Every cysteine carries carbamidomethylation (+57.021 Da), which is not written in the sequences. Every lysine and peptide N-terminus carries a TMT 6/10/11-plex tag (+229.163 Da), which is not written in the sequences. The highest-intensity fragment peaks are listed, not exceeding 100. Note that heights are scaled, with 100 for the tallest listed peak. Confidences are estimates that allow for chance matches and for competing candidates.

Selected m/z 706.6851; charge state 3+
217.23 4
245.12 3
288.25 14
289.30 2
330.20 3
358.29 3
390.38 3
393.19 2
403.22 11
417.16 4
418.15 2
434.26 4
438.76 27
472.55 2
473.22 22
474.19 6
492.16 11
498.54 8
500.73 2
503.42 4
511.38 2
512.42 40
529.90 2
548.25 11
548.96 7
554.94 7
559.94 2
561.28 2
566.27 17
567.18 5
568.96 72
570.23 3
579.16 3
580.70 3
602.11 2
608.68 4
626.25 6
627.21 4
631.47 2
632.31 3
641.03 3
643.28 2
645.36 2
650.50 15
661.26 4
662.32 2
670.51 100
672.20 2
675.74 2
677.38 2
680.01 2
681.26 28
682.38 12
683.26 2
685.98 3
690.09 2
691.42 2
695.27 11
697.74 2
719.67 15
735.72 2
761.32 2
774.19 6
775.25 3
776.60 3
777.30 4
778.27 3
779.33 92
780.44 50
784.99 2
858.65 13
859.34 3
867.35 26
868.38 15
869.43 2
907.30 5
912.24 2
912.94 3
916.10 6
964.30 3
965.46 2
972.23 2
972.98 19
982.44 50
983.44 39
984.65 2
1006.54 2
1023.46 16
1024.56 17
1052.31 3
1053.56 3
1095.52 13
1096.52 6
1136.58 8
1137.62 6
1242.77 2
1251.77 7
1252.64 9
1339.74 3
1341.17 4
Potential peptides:
* YVSAEPFIDWDYDIR (near certain)
Explained intensity: 71%
Cleavages seen: 10 of 14
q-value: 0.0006
Protein: Synapsin IIb (PAPYR_168, A0ABQ8UXV6)
Species: Paratrimastix pyriformis
Neutral mass: 2117.033 Da
Cleavage: one end was not made by the enzyme
Order taken from the database: V2-E5, I14-R15
Peak labels: 288.25 -> y2, 403.22 -> y3, 566.27 -> y4, 681.26 -> y5, 867.35 -> y6, 434.26 -> y6²⁺, 982.44 -> y7, 1095.52 -> y8, 1339.74 -> y10, 670.51 -> y10²⁺, 393.19 -> b1, 779.33 -> b5, 438.76 -> b6²⁺, 1023.46 -> b7, 512.42 -> b7²⁺, 1136.58 -> b8, 568.96 -> b8²⁺, 626.25 -> b9²⁺, 719.67 -> b10²⁺, 858.65 -> b12²⁺, 632.31 -> b4-H2O, 492.16 -> y7²⁺ or b2, 548.25 -> y8²⁺ or y4-H2O, 567.18 -> y4 M+1, 682.38 -> y5 M+1, 780.44 -> b5 M+1, 868.38 -> y6 M+1, 983.44 -> y7 M+1, 1096.52 -> y8 M+1, 1137.62 -> b8 M+1

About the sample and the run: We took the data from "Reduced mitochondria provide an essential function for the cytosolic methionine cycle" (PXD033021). The origin of the sample is Paratrimastix pyriformis. Protease used: trypsin. These are CID spectra acquired on Orbitrap Fusion. Fragment m/z values are accurate only to about 0.5.